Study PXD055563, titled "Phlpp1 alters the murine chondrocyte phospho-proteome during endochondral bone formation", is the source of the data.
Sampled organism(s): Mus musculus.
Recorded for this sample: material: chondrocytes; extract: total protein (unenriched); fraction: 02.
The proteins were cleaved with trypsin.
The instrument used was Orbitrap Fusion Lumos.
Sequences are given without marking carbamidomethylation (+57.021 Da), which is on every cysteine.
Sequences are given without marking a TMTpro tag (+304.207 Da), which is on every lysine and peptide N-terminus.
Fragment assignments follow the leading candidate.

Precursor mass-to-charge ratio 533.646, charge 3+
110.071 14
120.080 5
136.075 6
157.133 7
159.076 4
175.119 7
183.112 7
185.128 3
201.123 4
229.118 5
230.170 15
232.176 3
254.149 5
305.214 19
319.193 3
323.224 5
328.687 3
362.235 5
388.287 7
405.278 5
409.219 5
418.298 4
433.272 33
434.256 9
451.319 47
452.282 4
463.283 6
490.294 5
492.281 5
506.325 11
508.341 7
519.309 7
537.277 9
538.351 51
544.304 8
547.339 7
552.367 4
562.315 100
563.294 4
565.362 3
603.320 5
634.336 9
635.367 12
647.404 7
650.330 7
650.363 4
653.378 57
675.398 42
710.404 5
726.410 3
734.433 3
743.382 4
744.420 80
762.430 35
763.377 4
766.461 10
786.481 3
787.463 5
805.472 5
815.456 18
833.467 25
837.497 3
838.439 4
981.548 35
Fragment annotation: {"y1": 451.319, "y2": 538.351, "y3": 653.378, "y4": 766.461, "y5": 837.497, "y7^2+": 519.309, "b1": 362.235, "b3": 562.315, "b4": 675.398, "b5": 762.430, "b6": 833.467, "y3-H2O": 635.367, "b3-H2O": 544.304, "b5-H2O": 744.420, "b6-H2O": 815.456, "a2": 463.283, "a4": 647.404, "a5": 734.433, "a6": 805.472, "internal AL-CO": 157.133, "internal SA": 159.076, "internal LS-H2O": 183.112, "internal AL": 185.128, "internal LS": 201.123, "internal LD": 229.118, "intact tag": 305.214}
Interpretation: GEALSALDSK
Match confidence: 95%
Protein: Vesicle-trafficking protein SEC22b (Sec22b, O08547)
Residues: 160-169
Taxon: Mus musculus
Precursor neutral mass: 1597.916 Da
Order taken from the database: E2-A3